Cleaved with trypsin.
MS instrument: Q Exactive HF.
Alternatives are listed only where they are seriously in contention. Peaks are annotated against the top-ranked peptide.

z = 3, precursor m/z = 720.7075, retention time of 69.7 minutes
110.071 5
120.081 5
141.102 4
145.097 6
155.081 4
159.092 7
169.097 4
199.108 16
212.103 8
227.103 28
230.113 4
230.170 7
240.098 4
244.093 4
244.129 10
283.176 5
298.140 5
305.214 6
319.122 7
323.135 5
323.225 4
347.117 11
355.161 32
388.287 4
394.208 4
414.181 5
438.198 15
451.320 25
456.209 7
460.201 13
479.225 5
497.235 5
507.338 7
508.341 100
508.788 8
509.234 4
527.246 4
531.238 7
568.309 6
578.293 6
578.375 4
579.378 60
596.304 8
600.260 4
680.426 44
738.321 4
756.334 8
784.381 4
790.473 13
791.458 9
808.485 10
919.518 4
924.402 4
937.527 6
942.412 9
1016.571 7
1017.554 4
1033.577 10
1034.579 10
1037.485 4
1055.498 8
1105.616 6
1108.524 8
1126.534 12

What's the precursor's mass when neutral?
The value is 2159.101 Da, the product of (m/z − 1.00728) and 3.

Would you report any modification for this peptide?
Yes. Reportable: carbamidomethylation on C8 and a TMTpro tag on K18.

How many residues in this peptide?
18 residues in total.

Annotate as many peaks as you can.
| m/z | ion |
|---|---|
| 451.320 | y1 +K[TMTpro] |
| 508.341 | y2 +G |
| 579.378 | y3 +A |
| 680.426 | y4 +T |
| 808.485 | y5 +Q |
| 937.527 | y6 +E |
| 1034.579 | y7 +P |
| 1105.616 | y8 +A |
| 497.235 | b6 |
| 596.304 | b7 +V |
| 756.334 | b8 +C[Carbamidomethyl] |
| 942.412 | b9 +W |
| 1055.498 | b10 +L |
| 1126.534 | b11 +A |
| 790.473 | y5-H2O |
| 791.458 | y5-NH3 |
| 919.518 | y6-H2O |
| 1016.571 | y7-H2O |
| 1017.554 | y7-NH3 |
| 508.788 | y7-H2O(2+) |
| 479.225 | b6-H2O |
| 578.293 | b7-H2O |
| 738.321 | b8-H2O |
| 924.402 | b9-H2O |
| 1037.485 | b10-H2O |
| 1108.524 | b11-H2O |
| 568.309 | a7 |
| 141.102 | internal AP-CO |
| 155.081 | internal GP |
| 169.097 | internal AP |
| 199.108 | internal PE-CO |
| 212.103 | internal GPG |
| 227.103 | internal PE |
| 230.113 | internal QT |
| 244.093 | internal GEG |
| 298.140 | internal APE |
| 319.122 | internal C[Carbamidomethyl]W-CO |
| 347.117 | internal C[Carbamidomethyl]W |
| 355.161 | internal PEQ |
| 414.181 | internal PGVC[Carbamidomethyl] |
| 456.209 | internal PEQT |
| 460.201 | internal C[Carbamidomethyl]WL |
| 527.246 | internal PEQTA |
| 531.238 | internal C[Carbamidomethyl]WLA |
| 600.260 | internal PGVC[Carbamidomethyl]W |
| 159.092 | immonium W |
| 305.214 | whole tag |

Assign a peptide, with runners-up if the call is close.
VGEGPGVC[Carbamidomethyl]WLAPEQTAGK[TMTpro] (confident, 99%)

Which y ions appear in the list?
y1, y2, y3, y4, y5, y6, y7 and y8.

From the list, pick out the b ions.
b6, b7, b8, b9, b10 and b11.

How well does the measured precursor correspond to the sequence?
We calculate m/z 720.7075, so the error is 0.0 ppm.